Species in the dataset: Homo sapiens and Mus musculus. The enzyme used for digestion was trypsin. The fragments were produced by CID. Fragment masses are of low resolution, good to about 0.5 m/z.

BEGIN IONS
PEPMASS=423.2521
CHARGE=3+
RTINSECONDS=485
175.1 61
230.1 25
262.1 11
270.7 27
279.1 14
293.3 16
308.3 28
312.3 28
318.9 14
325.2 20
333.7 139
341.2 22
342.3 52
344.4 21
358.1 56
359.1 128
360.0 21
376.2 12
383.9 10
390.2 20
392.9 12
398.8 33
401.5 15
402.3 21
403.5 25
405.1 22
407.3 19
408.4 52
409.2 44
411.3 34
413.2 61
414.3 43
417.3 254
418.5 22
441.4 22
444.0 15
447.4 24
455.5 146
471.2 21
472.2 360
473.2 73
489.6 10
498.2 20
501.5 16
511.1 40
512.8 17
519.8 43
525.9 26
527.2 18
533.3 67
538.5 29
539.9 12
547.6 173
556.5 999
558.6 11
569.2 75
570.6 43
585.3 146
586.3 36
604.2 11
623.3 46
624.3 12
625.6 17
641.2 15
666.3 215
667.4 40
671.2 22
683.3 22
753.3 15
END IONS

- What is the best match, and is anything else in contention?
  [TMT6plex]-QNLPARPSR (prob. 99%)

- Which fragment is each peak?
  y1 (175.1) | y3-H2O (341.2) | b1 (358.1) | y3 (359.1) | y3 iso1 (360.0) | y7++ (398.8) | parent-H2O+++ (417.3) | b6++ or y8++ (455.5) | b2 (472.2) | b2 iso1 (473.2) | b8++ (547.6) | b3 (585.3) | y6-NH3 (666.3) | y6-NH3 iso1 (667.4) | y6 (683.3)

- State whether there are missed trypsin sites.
  No missed sites.